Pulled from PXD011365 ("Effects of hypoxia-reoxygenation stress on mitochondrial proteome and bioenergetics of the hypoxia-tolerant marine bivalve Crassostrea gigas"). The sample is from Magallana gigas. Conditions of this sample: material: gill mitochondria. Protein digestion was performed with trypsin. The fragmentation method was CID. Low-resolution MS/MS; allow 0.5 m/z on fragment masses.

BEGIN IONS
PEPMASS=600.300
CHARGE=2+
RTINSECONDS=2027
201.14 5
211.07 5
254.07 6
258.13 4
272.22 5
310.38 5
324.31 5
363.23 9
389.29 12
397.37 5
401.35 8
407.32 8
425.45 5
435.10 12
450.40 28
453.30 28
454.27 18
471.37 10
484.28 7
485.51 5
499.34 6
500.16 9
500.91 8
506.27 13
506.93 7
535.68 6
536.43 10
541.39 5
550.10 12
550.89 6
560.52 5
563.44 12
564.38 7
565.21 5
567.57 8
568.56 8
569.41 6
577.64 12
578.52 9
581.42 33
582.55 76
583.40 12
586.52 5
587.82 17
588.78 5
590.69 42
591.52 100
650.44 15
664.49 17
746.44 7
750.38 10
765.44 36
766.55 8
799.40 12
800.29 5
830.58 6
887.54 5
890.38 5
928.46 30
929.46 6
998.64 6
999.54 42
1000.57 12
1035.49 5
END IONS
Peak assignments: 363.23 -> y3 | 450.40 -> y4 | 563.44 -> y5 | 650.44 -> y6 | 765.44 -> y7 | 928.46 -> y8 | 999.54 -> y9 | 201.14 -> b2 | 272.22 -> b3 | 750.38 -> b7 | 407.32 -> a4 | 591.52 -> precursor-H2O^2+ | 766.55 -> y7 isotope | 929.46 -> y8 isotope | 1000.57 -> y9 isotope
Best hit: VTAYDSLSTSR
Match probability: 0.99
Modifications: none; Formula: C50H82N14O20; Calculated mass: 1198.5830 Da; Share of listed intensity explained: 38%; Bonds covered: 7 of 10; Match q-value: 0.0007; Order not shown by the fragments: V1-T2, T9-R11